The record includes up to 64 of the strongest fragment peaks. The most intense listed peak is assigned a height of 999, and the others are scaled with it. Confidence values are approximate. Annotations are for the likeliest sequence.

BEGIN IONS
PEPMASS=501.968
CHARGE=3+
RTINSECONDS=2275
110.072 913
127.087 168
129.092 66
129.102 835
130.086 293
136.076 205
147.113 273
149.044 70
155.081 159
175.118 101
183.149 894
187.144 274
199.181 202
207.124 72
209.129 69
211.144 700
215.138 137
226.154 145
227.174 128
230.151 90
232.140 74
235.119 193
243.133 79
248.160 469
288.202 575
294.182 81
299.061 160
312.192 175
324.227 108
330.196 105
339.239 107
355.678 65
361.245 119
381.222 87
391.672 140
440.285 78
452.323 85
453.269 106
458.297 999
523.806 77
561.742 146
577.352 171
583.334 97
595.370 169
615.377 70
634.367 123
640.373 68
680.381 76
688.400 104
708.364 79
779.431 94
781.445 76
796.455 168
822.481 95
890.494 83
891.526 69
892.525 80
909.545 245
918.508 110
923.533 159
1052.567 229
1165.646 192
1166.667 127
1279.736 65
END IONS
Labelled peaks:
147.113,y1
248.160,y2
361.245,y3
458.297,y4
822.481,y7
923.533,y8
1052.567,y9
1165.646,y10
583.334,y10++
688.400,y12++
226.154,b2
339.239,b3
452.323,b4
796.455,b7
909.545,b8
523.806,b9++
129.102,y1-H2O
130.086,y1-NH3
230.151,y2-H2O
440.285,y4-H2O
577.352,y5-H2O
453.269,y8-H2O++
209.129,b2-NH3
779.431,b7-NH3
891.526,b8-H2O
183.149,PL-CO internal
187.144,LT-CO internal
199.181,LL-CO internal
207.124,HP-CO internal
211.144,PL internal
215.138,LT internal
227.174,LL internal
235.119,HP internal
243.133,LE internal
294.182,PLT-H2O internal
312.192,PLT internal
324.227,PLL internal
110.072,immonium H
1166.667,y10 M+1
ID: KPLLETNLHPLTK (0.99)
PTMs: none | Elemental formula: C69H118N18O19 | Calculated mass: 1502.8821 Da | Share of listed intensity explained: 75% | Backbone bonds with an ion: 12 of 12 | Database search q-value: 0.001 | Residues whose order the peaks leave open: none

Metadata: Organism of origin: Coriolopsis gallica. The study tests whether the white-rot fungus Coriolopsis gallica degrades the fluoroquinolone antibiotic levofloxacin and which secreted enzymes may be involved. Secretomes of liquid cultures grown with or without levofloxacin (biological triplicates) were compared by shotgun proteomics. Conditions of this sample: strain: CLBE55 (BRFM 3473); material: culture supernatant (secretome); medium: M7 medium with 300 µM CuSO4. The peptides come from proteins digested with trypsin. Acquisition was done on Q Exactive HF.